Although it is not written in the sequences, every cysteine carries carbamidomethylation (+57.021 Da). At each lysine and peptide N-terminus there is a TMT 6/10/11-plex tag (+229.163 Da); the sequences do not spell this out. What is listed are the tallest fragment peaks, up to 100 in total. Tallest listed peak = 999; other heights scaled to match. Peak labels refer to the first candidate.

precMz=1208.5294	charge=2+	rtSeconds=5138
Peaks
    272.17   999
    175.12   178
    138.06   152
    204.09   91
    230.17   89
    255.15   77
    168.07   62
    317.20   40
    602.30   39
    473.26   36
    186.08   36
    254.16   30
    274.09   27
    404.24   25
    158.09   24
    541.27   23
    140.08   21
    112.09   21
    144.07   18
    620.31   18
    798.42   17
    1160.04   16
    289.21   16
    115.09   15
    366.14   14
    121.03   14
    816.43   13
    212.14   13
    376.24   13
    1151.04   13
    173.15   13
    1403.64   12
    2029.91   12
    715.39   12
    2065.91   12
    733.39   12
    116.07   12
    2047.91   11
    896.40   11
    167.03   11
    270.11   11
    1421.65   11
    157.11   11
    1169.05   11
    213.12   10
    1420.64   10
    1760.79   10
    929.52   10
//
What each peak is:
y1 +R	175.12
y2 +P	272.17
y5 +PGD	541.27
b1 +S	317.20
b2 +S	404.24
b4 +SE	620.31
b5 +I	733.39
y1-H2O	157.11
y1-NH3	158.09
y2-H2O	254.16
y2-NH3	255.15
b3-H2O	473.26
b4-H2O	602.30
b5-H2O	715.39
b6-H3PO4	816.43
b6-H2O	896.40
b7-H3PO4	929.52
b11-H3PO4	1420.64
a1	289.21
a2	376.24
int PGD	270.11
imm(R-NH3)	112.09
intact tag	230.17
b11-H3PO4 13C	1421.65
Candidate peptides:
1. SSSEIT[Phospho]LSECDVEEPGDPR (confidence 0.85)
2. SSSEITLS[Phospho]ECDVEEPGDPR (confidence 0.10)
Chemical formula: C92[13C]4H156N24[15N]O43PS
Calculated monoisotopic mass: 2415.0352 Da
Precursor error: +3.8 ppm
Share of listed intensity explained: 73%
Protein: Signal-induced proliferation-associated 1-like protein 3 (Sipa1l3, G3X9J0)
Species: Mus musculus
Precursor neutral mass: 2415.044 Da
Order not shown by the fragments: S3-E4, T6-E14, P15-D17

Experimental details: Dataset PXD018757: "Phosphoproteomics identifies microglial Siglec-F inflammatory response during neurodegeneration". The sample was obtained from Mus musculus. The sample: method: TMT labelled, phosphopeptide enrichment, LC-MS/MS. Digestion protease: trypsin. The data were collected using HCD fragmentation.